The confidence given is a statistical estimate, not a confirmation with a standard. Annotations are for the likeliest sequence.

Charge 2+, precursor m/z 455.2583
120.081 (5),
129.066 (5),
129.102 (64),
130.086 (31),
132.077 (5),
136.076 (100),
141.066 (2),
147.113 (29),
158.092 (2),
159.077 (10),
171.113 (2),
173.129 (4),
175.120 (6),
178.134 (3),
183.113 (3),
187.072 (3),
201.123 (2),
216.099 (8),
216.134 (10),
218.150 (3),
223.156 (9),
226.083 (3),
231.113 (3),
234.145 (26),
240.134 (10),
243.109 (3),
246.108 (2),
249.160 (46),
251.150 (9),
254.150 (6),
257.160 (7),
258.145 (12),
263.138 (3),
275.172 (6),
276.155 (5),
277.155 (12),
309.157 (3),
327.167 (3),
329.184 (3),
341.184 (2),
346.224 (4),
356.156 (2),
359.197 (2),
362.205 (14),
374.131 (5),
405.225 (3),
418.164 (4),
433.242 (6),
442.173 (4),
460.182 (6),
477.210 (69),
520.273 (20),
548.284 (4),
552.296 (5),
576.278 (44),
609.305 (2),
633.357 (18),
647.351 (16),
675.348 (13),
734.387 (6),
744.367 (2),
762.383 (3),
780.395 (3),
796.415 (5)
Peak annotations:
147.113	y1
275.172	y2
362.205	y3
433.242	y4
520.273	y5
633.357	y6
796.415	y7
277.155	b2
129.102	y1-H2O
130.086	y1-NH3
257.160	y2-H2O
258.145	y2-NH3
249.160	a2
141.066	internal SA-H2O
159.077	internal SA
173.129	internal LS-CO
183.113	internal LS-H2O
201.123	internal LS
216.099	internal SQ
246.108	internal SAS
136.076	Imm-Y
Peptide call: LYLSASQK
Match confidence: near certain, 99%
Intensity explained: 55% | Backbone bonds with an ion: 7 of 7 | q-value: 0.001 | Organism: Treponema denticola | Order not shown by the fragments: none

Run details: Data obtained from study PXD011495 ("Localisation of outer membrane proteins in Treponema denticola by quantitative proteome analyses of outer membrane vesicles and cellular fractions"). The analysed material came from Treponema denticola ATCC 35405. Experimental condition: strain: ATCC 35405. Digested with trypsin. The spectra come from Q Exactive, and fragmentation was by HCD.